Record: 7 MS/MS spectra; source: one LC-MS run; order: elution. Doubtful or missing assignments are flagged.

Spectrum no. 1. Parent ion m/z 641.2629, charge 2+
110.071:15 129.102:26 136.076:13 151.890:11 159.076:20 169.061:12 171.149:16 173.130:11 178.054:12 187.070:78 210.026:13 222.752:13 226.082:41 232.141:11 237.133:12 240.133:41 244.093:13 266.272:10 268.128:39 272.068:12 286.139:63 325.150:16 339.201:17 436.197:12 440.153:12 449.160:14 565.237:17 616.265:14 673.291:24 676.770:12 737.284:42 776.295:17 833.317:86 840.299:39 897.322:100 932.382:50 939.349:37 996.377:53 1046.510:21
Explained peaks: y(3) (436.20) | y(4) (565.24) | y(5) (737.28) | y(6) (897.32) | y(6)++ (449.16) | y(7) (996.38) | b(2) (187.07) | b(3) (286.14) | y(5)-CH4SO (673.29) | y(6)-CH4SO (833.32) | y(6)-H2O++ (440.15) | y(7)-CH4SO (932.38) | b(2)-H2O (169.06) | b(3)-H2O (268.13) | a(2) (159.08) | int. EN-H2O (226.08) | int. EN (244.09)
ID: EGVVC[Carbamidomethyl]D[Carbamidomethyl]ENM[Oxidation]R
Probability: 75%
Close rivals: something unlisted (prob. 25%)

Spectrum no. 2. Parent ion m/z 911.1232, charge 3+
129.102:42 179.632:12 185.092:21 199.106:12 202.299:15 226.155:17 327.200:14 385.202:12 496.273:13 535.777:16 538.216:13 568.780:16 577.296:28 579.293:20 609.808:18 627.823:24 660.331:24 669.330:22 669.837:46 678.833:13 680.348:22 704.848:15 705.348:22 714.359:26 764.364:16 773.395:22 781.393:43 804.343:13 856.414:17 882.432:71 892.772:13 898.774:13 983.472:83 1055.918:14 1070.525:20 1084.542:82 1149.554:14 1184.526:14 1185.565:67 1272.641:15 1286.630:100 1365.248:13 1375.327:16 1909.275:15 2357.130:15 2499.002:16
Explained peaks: y(5) (579.29) | y(6) (680.35) | y(7) (781.39) | y(8) (882.43) | y(9) (983.47) | y(10) (1084.54) | y(11) (1185.57) | y(12) (1286.63) | b(2) (226.16) | b(3) (327.20) | b(10)++ (535.78) | b(12) (1272.64) | b(15)++ (773.40) | y(1)-H2O (129.10) | y(7)-NH3 (764.36) | b(11)-H2O++ (577.30) | b(12)-H2O++ (627.82) | b(13)-NH3++ (678.83) | b(14)-NH3++ (714.36) | int. PT (199.11)
ID: KPTPTTTNQTTTTATTTTTTTTTTEK isolated at M+1
Probability: 90%

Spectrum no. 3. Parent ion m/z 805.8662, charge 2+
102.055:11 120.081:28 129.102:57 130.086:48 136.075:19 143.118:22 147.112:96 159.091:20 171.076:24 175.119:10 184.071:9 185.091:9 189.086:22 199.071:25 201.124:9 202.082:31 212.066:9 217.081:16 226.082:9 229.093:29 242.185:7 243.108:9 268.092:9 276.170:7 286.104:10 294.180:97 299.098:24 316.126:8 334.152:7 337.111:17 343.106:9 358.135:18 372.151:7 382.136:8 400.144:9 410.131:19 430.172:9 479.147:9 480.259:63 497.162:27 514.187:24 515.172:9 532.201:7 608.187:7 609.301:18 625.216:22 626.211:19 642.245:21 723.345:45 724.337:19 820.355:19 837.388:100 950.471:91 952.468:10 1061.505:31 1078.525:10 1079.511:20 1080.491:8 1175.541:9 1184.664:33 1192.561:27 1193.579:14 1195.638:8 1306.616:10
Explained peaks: y(1) (147.11) | y(2) (294.18) | y(3) (480.26) | y(4) (609.30) | y(5) (723.35) | y(6) (837.39) | y(7) (950.47) | y(8) (1078.53) | y(9) (1192.56) | y(10) (1306.62) | b(2) (217.08) | b(5) (532.20) | y(1)-H2O (129.10) | y(1)-NH3 (130.09) | y(2)-H2O (276.17) | y(6)-NH3 (820.36) | y(8)-NH3 (1061.51) | y(9)-NH3 (1175.54) | b(2)-H2O (199.07) | b(3)-H2O (286.10) | b(4)-H2O (400.14) | b(5)-H2O (514.19) | b(5)-NH3 (515.17) | b(6)-H2O (642.25) | a(1) (102.06) | a(2) (189.09) | int. SN-H2O (184.07) | int. SN (202.08) | int. NN (229.09) | int. NQ (243.11) | int. EW (316.13) | int. WF (334.15) | int. NNE (358.14) | int. NEW (430.17) | immonium F (120.08) | immonium W (159.09)
ID: ESSNNQLNNEWFK isolated at M+1
Probability: 99%

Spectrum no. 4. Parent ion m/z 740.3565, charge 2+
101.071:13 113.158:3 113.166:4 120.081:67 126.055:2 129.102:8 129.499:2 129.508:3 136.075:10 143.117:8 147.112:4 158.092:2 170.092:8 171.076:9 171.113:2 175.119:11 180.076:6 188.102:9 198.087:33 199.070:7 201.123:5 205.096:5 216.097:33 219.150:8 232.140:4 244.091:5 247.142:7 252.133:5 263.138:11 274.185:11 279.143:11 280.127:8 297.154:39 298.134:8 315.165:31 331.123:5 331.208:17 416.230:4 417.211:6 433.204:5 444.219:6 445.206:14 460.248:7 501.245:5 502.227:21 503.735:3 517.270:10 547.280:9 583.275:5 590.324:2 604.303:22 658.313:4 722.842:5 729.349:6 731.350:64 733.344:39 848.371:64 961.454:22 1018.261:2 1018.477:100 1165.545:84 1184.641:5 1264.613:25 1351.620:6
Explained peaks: y(1) (175.12) | y(2) (274.19) | y(3) (460.25) | y(4) (517.27) | y(5) (604.30) | y(6) (733.34) | y(7) (848.37) | y(8) (961.45) | y(9) (1018.48) | y(10) (1165.55) | y(10)++ (583.28) | y(11) (1264.61) | b(2) (216.10) | b(3) (315.17) | y(1)-NH3 (158.09) | b(2)-H2O (198.09) | b(2)-NH3 (199.07) | b(3)-H2O (297.15) | b(4)-H2O (444.22) | b(4)-NH3 (445.21) | b(5)-H2O (501.25) | b(5)-NH3 (502.23) | b(7)-H2O (729.35) | a(1) (101.07) | a(2) (188.10) | prec-H2O++ (731.35) | int. GL-CO (143.12) | int. GL (171.11) | int. FG (205.10) | int. VF-CO (219.15) | int. GE[Carbamidomethyl] (244.09) | int. VF (247.14) | int. SGE[Carbamidomethyl] (331.12) | int. FGLD (433.20) | immonium F (120.08)
ID: QSVFGLDESGE[Carbamidomethyl]VR
Probability: 70%
Close rivals: something unlisted (prob. 30%)

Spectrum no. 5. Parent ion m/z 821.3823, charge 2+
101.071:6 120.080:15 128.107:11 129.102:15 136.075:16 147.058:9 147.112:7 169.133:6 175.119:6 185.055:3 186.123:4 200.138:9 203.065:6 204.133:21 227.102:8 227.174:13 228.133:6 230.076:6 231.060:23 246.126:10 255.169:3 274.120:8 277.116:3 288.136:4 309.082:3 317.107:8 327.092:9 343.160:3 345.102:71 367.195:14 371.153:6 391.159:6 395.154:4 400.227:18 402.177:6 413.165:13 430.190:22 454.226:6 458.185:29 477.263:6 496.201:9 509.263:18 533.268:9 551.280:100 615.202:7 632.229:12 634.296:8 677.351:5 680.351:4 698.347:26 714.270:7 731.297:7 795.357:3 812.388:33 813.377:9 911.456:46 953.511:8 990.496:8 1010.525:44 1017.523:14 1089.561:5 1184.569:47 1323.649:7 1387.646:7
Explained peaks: nothing assigned
ID: not identified

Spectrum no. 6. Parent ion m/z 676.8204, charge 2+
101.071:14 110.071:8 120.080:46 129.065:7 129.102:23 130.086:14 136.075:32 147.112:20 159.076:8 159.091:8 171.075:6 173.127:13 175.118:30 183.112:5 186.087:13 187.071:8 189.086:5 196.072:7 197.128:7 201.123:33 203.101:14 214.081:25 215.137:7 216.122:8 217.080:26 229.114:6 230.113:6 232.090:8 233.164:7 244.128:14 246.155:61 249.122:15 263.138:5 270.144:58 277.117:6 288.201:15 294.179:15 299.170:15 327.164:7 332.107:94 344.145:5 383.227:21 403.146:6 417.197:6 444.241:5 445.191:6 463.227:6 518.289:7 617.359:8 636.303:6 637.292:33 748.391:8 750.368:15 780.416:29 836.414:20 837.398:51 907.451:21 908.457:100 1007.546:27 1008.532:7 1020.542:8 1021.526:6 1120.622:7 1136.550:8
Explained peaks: y(1) (175.12) | y(2) (246.16) | y(5) (637.29) | y(6) (750.37) | y(7) (837.40) | y(9) (1021.53) | y(10) (1136.55) | b(2) (217.08) | b(3) (332.11) | b(4) (445.19) | a(2) (189.09) | a(4) (417.20) | int. AS (159.08) | int. SI-CO (173.13) | int. SI-H2O (183.11) | int. DA (187.07) | int. SI (201.12) | int. FQ[Deamidated]-CO (249.12) | int. FQ[Deamidated] (277.12) | int. DDI (344.15) | immonium F (120.08)
ID: TDDIASIFQ[Deamidated]DAR
Probability: 95%

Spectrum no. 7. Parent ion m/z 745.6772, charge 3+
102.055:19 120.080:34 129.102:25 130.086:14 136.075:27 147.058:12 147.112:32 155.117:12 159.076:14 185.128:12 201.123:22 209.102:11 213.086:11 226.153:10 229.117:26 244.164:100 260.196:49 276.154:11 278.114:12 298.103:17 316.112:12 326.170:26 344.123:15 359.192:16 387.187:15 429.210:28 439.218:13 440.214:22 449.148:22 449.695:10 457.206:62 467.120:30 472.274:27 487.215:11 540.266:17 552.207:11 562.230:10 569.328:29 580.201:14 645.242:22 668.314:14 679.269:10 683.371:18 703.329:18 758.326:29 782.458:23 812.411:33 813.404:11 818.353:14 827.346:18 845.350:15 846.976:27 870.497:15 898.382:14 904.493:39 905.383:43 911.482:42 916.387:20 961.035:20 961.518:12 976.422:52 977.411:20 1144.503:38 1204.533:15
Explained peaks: y(1) (147.11) | y(2) (276.15) | y(3) (439.22) | y(4) (540.27) | y(5) (703.33) | y(6) (818.35) | y(7) (905.38) | y(8) (976.42) | y(10) (1204.53) | b(2) (209.10) | b(5) (645.24) | b(6) (758.33) | b(7) (845.35) | b(8) (916.39) | b(10) (1144.50) | y(1)-H2O (129.10) | y(1)-NH3 (130.09) | b(7)-H2O (827.35) | b(8)-H2O (898.38) | b(8)-H2O++ (449.70) | int. SALD (387.19) | immonium E (102.06) | immonium F (120.08) | immonium Y (136.08)
ID: AHEC[Carbamidomethyl]FISALDIASDYTYEK isolated at M+2
Probability: 99%

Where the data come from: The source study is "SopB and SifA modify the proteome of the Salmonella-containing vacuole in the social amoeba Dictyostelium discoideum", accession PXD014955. Species in the dataset: Dictyostelium discoideum and Salmonella enterica subsp. enterica serovar Typhimurium str. 14028S. Experimental condition: fraction: gel slice 3. Digestion: trypsin. How were the spectra acquired? On Q Exactive, using HCD.